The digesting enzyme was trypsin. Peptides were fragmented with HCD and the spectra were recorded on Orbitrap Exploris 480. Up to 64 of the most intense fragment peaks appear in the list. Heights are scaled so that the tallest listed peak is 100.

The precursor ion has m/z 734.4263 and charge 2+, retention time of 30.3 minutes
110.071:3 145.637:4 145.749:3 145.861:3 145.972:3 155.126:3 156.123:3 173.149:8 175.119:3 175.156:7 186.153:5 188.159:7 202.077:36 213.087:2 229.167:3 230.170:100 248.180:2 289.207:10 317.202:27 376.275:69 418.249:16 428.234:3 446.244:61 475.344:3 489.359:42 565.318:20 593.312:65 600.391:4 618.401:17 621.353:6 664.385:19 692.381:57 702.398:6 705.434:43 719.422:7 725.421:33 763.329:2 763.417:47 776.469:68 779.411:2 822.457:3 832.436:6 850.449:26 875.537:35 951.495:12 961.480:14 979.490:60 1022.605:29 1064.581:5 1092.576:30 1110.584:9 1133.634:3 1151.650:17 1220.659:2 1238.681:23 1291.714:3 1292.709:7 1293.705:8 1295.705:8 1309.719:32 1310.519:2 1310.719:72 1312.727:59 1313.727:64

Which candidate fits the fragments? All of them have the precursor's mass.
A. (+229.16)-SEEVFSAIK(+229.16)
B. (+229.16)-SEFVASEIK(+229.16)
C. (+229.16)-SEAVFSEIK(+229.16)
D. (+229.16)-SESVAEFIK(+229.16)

Answer B: (+229.16)-SEFVASEIK(+229.16). The b and y ions that match come to 8 for A, 16 for B, 12 for C and 9 for D.

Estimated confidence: 0.99
Annotation: 376.28 = y1 | 489.36 = y2 | 618.40 = y3 | 705.43 = y4 | 776.47 = y5 | 875.54 = y6 | 1022.61 = y7 | 1151.65 = y8 | 317.20 = b1 | 446.24 = b2 | 593.31 = b3 | 692.38 = b4 | 763.42 = b5 | 850.45 = b6 | 979.49 = b7 | 1092.58 = b8 | 600.39 = y3-H2O | 1133.63 = y8-H2O | 428.23 = b2-H2O | 832.44 = b6-H2O | 961.48 = b7-H2O | 289.21 = a1 | 418.25 = a2 | 565.32 = a3 | 664.39 = a4 | 822.46 = a6 | 951.50 = a7 | 1064.58 = a8 | 725.42 = parent-H2O++ | 230.17 = cleaved tag